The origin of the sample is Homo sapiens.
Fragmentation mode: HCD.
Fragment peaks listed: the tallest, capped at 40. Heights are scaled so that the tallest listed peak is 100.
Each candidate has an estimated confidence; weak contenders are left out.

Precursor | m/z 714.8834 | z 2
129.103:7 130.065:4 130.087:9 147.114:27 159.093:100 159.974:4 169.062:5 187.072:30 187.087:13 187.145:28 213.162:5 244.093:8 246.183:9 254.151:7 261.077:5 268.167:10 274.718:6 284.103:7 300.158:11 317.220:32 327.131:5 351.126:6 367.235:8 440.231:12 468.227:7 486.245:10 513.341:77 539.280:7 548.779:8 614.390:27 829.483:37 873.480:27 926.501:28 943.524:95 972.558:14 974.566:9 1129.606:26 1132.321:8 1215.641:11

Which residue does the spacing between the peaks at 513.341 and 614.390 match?
The difference is 101.049, which corresponds to threonine (T), residue mass 101.048.

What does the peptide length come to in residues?
13 amino acid residues.

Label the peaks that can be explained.
129.103 -> y1-H2O, 130.087 -> y1-NH3, 147.114 -> y1, 159.093 -> imm(W), 169.062 -> b2-H2O, 187.072 -> b2, 246.183 -> y2, 268.167 -> PVA internal, 300.158 -> b3, 317.220 -> y3, 367.235 -> PVAV internal, 468.227 -> b4-H2O, 513.341 -> y5, 614.390 -> y6, 829.483 -> y8, 926.501 -> y9-NH3, 943.524 -> y9, 1129.606 -> y10

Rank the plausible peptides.
1. EGLWNNTTPVAVK | confident

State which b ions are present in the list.
b2 and b3.